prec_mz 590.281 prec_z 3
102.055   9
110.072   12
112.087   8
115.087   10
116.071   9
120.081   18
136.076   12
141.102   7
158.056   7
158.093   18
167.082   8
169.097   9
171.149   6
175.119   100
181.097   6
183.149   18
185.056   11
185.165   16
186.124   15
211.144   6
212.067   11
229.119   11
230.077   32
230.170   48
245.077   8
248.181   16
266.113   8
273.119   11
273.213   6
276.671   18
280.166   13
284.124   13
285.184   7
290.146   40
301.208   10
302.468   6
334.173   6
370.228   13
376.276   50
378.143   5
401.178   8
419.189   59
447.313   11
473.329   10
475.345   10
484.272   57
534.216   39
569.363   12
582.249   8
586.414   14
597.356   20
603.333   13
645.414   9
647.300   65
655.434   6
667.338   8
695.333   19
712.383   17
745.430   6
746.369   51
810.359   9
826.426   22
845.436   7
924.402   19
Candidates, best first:
* (+229.16)-AS(+79.97)NIDNVVLDEDR 99%
Modified residues: a TMT 6/10/11-plex tag on the N-terminus and phosphorylation on S2 | Molecular formula: C67[13C]4H119N19[15N]O30P | Intensity explained: 63% | Bond coverage: 11 of 12 | Protein match: Transcription elongation factor SPT5 (SUPT5H, O00267) | Location: 107-119 | Species: Homo sapiens | Measured neutral mass: 1767.821 Da | Order not shown by the fragments: S2-N3
Annotated peaks:
y1: 175.119
y5: 647.300
y3: 419.189
b3-H3PO4: 484.272
y6: 746.369
tag ion: 230.170
y2: 290.146
y4: 534.216
DN internal: 230.077
b6-H3PO4: 826.426
b4-H3PO4: 597.356
b6: 924.402
b4: 695.333
y1-NH3: 158.093
b5-H3PO4: 712.383
b2-H3PO4: 370.228
ID internal: 229.119
y2-NH3: 273.119
b1: 301.208
imm. E: 102.055
b5: 810.359
b3: 582.249
y3-H2O: 401.178
DE internal: 245.077
a4: 667.338
imm. R-NH3: 112.087
y7: 845.436
a1: 273.213

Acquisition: Species of origin: Homo sapiens. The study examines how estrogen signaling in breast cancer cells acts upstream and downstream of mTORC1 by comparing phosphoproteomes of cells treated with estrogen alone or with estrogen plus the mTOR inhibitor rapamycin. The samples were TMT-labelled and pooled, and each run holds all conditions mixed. Conditions of this sample: strain: MCF-7; material: cells; mixed conditions: estrogen; estrogen plus rapamycin. The mass spectrometer used for acquisition was Q Exactive.